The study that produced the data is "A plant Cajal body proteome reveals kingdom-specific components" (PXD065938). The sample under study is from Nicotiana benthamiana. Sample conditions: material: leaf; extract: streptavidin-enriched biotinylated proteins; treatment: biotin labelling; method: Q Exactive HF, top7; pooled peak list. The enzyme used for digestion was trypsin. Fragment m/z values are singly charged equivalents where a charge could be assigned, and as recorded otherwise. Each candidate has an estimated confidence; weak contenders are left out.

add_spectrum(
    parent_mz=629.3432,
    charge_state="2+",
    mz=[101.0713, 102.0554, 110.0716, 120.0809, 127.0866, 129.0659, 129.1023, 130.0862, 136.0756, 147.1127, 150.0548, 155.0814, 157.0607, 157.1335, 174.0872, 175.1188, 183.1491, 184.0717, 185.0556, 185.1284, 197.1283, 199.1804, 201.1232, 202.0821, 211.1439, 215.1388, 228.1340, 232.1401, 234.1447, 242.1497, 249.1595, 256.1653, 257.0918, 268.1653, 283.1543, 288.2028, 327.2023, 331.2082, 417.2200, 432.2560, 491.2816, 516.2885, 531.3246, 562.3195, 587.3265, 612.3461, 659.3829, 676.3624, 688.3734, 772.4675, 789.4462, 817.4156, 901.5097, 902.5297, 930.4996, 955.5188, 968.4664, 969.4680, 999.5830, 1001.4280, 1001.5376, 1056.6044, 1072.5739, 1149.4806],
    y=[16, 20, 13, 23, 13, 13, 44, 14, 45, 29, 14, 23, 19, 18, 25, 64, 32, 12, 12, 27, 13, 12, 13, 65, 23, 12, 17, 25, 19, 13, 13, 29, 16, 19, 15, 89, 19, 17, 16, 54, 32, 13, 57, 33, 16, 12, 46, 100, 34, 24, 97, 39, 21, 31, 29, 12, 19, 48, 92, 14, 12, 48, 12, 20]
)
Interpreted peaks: 676.3624 is y7+; 789.4462 is y8+; 999.5830 is y10+; 202.0821 is b2+; 1056.6044 is y11+; 129.1023 is y1-H2O+; 562.3195 is y6+; 491.2816 is y5+; 902.5297 is y9+; 147.1127 is y1+; 174.0872 is a2+; 268.1653 is int. GPL; 234.1447 is y2+; 130.0862 is y1-NH3+; 184.0717 is b2-H2O+; 185.0556 is b2-NH3+
Possible identities:
#1 NSGPLINAGSLSK (prob. 0.99)
Elemental formula: C53H92N16O19 | Error: -0.5 ppm | Bonds covered: 9 of 12 | Neutral mass: 1256.672 Da | Residues whose order the peaks leave open: N1-S2, G9-L11